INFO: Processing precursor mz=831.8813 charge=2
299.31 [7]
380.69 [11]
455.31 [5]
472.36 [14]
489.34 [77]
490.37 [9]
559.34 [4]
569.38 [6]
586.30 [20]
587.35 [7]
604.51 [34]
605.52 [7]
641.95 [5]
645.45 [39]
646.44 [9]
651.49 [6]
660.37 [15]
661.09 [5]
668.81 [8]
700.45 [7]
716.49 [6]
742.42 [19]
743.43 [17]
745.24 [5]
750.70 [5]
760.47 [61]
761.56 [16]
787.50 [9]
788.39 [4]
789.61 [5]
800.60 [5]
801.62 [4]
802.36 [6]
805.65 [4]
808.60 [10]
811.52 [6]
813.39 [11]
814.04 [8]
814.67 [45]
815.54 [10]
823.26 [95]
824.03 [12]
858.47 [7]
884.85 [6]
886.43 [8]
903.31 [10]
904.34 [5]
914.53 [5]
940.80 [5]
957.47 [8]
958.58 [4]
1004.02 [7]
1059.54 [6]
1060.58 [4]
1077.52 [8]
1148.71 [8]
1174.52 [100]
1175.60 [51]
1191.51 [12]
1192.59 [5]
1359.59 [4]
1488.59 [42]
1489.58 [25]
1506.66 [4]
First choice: YYQSFVDRDNAER (confidence 99%)
Mods: none
Molecular formula: C72H103N21O25
Monoisotopic mass: 1661.7434 Da
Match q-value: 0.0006
Precursor neutral mass: 1661.748 Da
Stretches of unproven order: S4-D7, N10-A11
Labelled peaks:
299.31 [7] [a2+]
380.69 [11] [y6++]
455.31 [5] [b3+]
472.36 [14] [y4-NH3+]
489.34 [77] [y4+]
490.37 [9] [y4+ M+1]
559.34 [4] [?]
569.38 [6] [?]
586.30 [20] [y5-H2O+]
587.35 [7] [?]
604.51 [34] [y5+]
605.52 [7] [y5+ M+1]
641.95 [5] [?]
645.45 [39] [?]
646.44 [9] [?]
651.49 [6] [?]
660.37 [15] [?]
661.09 [5] [?]
668.81 [8] [y11++]
700.45 [7] [?]
716.49 [6] [?]
742.42 [19] [y6-H2O+]
743.43 [17] [?]
745.24 [5] [?]
750.70 [5] [?]
760.47 [61] [y6+]
761.56 [16] [y6+ M+1]
787.50 [9] [?]
788.39 [4] [?]
789.61 [5] [?]
800.60 [5] [?]
801.62 [4] [?]
802.36 [6] [?]
805.65 [4] [?]
808.60 [10] [?]
811.52 [6] [?]
813.39 [11] [?]
814.04 [8] [?]
814.67 [45] [?]
815.54 [10] [?]
823.26 [95] [precursor-H2O++]
824.03 [12] [?]
858.47 [7] [y7-NH3+]
884.85 [6] [?]
886.43 [8] [b7-NH3+]
903.31 [10] [b7+]
904.34 [5] [b7+ M+1]
914.53 [5] [?]
940.80 [5] [?]
957.47 [8] [y8-NH3+]
958.58 [4] [y8-NH3+ M+1]
1004.02 [7] [?]
1059.54 [6] [b8+]
1060.58 [4] [b8+ M+1]
1077.52 [8] [?]
1148.71 [8] [?]
1174.52 [100] [b9+]
1175.60 [51] [b9+ M+1]
1191.51 [12] [y10-NH3+]
1192.59 [5] [y10-NH3+ M+1]
1359.59 [4] [b11+]
1488.59 [42] [b12+]
1489.58 [25] [b12+ M+1]
1506.66 [4] [?]

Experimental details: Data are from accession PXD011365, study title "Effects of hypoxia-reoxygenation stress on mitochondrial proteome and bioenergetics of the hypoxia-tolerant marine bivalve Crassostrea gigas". Taxon: Magallana gigas. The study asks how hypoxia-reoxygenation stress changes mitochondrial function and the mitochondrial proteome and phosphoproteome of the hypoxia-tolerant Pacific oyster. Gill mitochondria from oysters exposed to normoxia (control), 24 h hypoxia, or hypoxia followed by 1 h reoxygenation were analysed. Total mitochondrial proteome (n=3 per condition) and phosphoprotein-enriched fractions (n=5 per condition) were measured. The sample: material: gill mitochondria. Protease used: trypsin. Ions fragmented via CID. The fragment scans are low resolution (about ±0.5 m/z).